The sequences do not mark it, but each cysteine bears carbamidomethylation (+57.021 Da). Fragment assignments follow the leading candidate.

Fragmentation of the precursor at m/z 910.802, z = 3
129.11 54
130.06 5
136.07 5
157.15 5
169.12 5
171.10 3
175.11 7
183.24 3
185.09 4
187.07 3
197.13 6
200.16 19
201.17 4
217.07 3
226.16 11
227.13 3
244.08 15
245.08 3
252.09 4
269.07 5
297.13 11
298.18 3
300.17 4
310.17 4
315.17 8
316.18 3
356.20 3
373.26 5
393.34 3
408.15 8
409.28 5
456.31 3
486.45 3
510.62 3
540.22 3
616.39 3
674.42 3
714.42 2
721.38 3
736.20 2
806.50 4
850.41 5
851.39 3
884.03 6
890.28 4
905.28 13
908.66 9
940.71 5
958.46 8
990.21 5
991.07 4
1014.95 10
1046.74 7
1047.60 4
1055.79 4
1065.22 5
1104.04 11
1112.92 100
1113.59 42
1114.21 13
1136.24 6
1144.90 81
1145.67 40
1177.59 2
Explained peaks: {"y1 +R": 175.11, "y3 +PT": 373.26, "y5 +SR": 616.39, "y16 2+": 940.71, "y17 2+ +V": 990.21, "y18 2+ +I": 1046.74, "y20 2+ +PV": 1144.90, "b2 +EN": 244.08, "b3 +A": 315.17, "b5 +KP": 540.22, "y1-H2O": 157.15, "y3-NH3": 356.20, "b2-H2O": 226.16, "b3-H2O": 297.13}
Best candidate: ENAKPVIVATQMLESM[Oxidation]IENSRPTR
Chance of being right: 0.60
Next best: ENAKPVIVATQM[Oxidation]LESMIENSRPTR, probability 0.40
The peaks do not settle the modification site.
Precursor neutral mass: 2729.384 Da

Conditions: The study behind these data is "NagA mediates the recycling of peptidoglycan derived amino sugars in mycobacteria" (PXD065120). The sample originates from Mycolicibacterium smegmatis. Conditions of this sample: material: whole cells; medium: Middlebrook 7H9; time: mid-exponential phase (OD600 0.8); genotype: wild type. Peptides were generated by digestion with trypsin. What were the spectra measured on? Orbitrap Fusion. MS2 resolution: low (0.5 m/z tolerance).